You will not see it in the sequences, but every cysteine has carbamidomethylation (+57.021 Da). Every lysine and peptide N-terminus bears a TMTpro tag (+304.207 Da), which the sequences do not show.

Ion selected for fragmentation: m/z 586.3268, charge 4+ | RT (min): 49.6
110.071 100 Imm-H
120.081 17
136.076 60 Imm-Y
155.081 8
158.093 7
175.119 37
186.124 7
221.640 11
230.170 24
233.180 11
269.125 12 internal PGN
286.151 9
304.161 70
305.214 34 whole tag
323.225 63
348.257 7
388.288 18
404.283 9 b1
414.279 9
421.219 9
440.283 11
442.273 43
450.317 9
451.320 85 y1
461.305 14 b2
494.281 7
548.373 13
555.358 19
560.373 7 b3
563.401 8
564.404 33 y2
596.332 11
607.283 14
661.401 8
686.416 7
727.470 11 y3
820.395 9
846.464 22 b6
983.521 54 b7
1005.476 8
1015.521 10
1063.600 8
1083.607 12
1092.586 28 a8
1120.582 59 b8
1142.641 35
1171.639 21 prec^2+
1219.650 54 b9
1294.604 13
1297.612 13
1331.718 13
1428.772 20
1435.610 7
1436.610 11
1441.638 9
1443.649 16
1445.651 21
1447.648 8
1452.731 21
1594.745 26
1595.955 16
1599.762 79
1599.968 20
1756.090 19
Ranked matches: {"VGVNGDHHVPGNQYLK": "99%"}
Modified residues: only the fixed ones | Molecular formula: C92[13C]14H166N26[15N]4O29 | Calculated mass: 2341.2788 Da | Bond coverage: 10 of 15 | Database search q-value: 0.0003 | Protein's organism: Rattus norvegicus | Measured neutral mass: 2341.278 Da

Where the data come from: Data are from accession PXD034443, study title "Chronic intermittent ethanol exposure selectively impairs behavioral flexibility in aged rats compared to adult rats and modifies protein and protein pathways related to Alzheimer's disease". The origin of the sample is Rattus norvegicus. Sample conditions: material: hippocampus; time: young adult (8 weeks old at start); tmt mix: ethanol gavage and water gavage rats; fraction: 5. Peptides were generated by digestion with trypsin. Instrument | Q Exactive HF.